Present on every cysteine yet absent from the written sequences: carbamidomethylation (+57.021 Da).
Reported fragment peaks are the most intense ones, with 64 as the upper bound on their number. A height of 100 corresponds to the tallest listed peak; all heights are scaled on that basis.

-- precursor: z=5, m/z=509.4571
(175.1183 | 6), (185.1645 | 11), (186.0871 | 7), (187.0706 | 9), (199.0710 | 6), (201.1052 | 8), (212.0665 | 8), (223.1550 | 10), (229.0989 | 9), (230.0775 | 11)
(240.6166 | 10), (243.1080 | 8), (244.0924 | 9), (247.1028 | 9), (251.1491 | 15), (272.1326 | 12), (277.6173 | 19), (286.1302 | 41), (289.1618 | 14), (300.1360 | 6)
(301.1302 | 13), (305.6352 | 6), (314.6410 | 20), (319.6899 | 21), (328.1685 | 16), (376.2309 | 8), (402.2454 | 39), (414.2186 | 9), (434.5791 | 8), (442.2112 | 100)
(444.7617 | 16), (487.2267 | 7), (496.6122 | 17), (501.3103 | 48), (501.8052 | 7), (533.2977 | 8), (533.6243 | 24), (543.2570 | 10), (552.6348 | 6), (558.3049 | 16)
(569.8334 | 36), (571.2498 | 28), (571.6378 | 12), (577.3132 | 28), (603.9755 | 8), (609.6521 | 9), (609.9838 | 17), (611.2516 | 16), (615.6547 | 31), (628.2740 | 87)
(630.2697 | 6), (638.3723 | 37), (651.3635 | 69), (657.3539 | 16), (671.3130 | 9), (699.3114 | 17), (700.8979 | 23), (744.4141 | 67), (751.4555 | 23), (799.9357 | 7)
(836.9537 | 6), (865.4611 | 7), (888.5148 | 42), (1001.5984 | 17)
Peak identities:
175.1183 y1
186.0871 internal GQ
187.0706 internal AD
223.1550 internal HI-CO
229.0989 b2-H2O
230.0775 internal DGG
243.1080 internal GGQ
244.0924 internal GAD
251.1491 internal HI
272.1326 y3-NH3
289.1618 y3
301.1302 internal YH
319.6899 y6^2+
328.1685 b3-H2O
376.2309 y7^2+
402.2454 y4
434.5791 y11^3+
442.2112 b4-H2O
444.7617 y8^2+
487.2267 internal SVYH
496.6122 y13^3+
501.3103 y5
543.2570 a5
558.3049 y15^3+
569.8334 y10^2+
571.2498 b5
577.3132 y16^3+
611.2516 b6-NH3
615.6547 y17^3+
628.2740 b6
638.3723 y6
651.3635 y11^2+
671.3130 a7
699.3114 b7
700.8979 y12^2+
744.4141 y13^2+
751.4555 y7
799.9357 y14-NH3^2+
836.9537 y15^2+
865.4611 y16^2+
888.5148 y8
1001.5984 y9
Putative peptide: M[Oxidation]VVNE[Dehydrated]GADGGQSVYHIHLHVLGGR (0.40)

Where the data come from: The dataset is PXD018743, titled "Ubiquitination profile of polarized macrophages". Sample species: Mus musculus. The sample: material: macrophages; treatment: lipopolysaccharide; extract: K-ε-GG ubiquitin remnant peptide enrichment. Protease for the digest: trypsin. Measured on Q Exactive (HCD).